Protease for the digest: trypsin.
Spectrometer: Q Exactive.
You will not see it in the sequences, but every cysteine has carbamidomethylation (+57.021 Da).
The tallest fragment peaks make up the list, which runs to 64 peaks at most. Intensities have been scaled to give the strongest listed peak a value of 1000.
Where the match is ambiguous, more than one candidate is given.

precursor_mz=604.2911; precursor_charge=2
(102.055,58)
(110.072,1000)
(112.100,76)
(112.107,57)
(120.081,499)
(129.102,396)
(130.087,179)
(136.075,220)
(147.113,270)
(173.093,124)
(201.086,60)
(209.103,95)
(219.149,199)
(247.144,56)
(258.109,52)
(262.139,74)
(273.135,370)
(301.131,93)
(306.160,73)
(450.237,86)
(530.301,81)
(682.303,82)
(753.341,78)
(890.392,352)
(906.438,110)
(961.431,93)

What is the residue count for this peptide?
Residues: 11.

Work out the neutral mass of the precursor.
By the relation M = (m/z − 1.00728) × 2, M is 1206.568 Da.

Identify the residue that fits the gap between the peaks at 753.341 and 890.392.
Gap: 137.051 | Match: histidine (H) | Residue mass: 137.059

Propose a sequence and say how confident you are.
VFAHAEGYADK (99%)

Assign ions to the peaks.
mz,ion
110.07,immonium H
120.08,immonium F
129.10,y1-H2O
890.39,y8
147.11,y1
136.08,immonium Y
219.15,a2
130.09,y1-NH3
173.09,internal AE-CO
209.10,internal AH
961.43,y9
682.30,y6
753.34,y7
262.14,y2
201.09,internal AE
102.06,immonium E
247.14,b2
258.11,internal AEG

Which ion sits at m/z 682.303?
mz=682.303; ion=y6; description=the last 6 residues (EGYADK), charge 1+

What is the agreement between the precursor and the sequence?
+0.6 ppm, based on a calculated m/z of 604.2907.

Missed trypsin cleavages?
Missed cleavages: none.

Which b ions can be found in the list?
b2.